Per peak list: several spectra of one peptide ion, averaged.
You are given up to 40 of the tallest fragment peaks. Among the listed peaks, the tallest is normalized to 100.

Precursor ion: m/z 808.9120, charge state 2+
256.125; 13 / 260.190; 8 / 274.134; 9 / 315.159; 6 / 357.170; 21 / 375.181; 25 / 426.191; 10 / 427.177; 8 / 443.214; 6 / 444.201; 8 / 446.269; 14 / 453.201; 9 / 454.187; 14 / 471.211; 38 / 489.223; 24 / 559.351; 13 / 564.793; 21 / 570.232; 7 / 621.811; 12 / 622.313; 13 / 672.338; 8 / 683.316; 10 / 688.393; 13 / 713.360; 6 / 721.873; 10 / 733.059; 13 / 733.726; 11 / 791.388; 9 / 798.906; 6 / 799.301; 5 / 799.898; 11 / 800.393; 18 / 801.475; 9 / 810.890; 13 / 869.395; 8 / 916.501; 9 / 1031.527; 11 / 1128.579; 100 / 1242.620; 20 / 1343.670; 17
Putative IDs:
  SSVTNPDDLELWLK 99%
Modified residues: none
Elemental formula: C72H113N17O25
Calculated mass: 1615.8094 Da
Matched intensity: 80%
Bonds covered: 11 of 13
Identified fragments:
256.125: b3-H2O
260.190: y2
274.134: b3
315.159: internal VTN
357.170: b4-H2O
375.181: b4
446.269: y3
471.211: b5-H2O
489.223: b5
559.351: y4
564.793: y9^2
570.232: internal PDDLE
621.811: y10^2
622.313: y10^2 M+1
672.338: y11^2
683.316: internal PDDLEL
688.393: y5
713.360: y12-NH3^2
721.873: y12^2
799.301: b8-NH3
799.898: precursor-H2O^2
800.393: precursor-NH3^2
801.475: y6
916.501: y7
1031.527: y8
1128.579: y9
1242.620: y10
1343.670: y11

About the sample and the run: Organism(s): Zea mays. Precursors were fragmented using CID.